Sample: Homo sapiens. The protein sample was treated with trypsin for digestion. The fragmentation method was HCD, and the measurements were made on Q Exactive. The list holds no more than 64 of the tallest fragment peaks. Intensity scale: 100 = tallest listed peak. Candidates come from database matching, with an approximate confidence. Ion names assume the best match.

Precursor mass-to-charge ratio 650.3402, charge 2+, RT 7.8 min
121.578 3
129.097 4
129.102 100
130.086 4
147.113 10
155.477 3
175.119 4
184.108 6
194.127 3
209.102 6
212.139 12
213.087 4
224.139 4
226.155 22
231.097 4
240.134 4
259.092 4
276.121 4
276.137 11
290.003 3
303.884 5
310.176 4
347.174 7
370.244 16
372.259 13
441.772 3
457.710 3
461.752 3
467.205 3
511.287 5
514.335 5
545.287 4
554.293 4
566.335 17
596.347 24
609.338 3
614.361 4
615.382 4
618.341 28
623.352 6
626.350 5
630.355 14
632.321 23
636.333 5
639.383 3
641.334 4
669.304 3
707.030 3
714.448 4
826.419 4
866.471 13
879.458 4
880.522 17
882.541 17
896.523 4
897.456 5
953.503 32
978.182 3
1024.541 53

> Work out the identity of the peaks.
147.113  y1
310.176  y2
866.471  y7
953.503  y8
1024.541  y9
276.137  b2
347.174  b3
129.102  y1-H2O
130.086  y1-NH3
212.139  b2-CH4SO
618.341  prec-CH4SO^2+
641.334  prec-H2O^2+

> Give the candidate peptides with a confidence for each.
M(+15.99)KASGTLREYK - confident

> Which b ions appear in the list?
b2 and b3.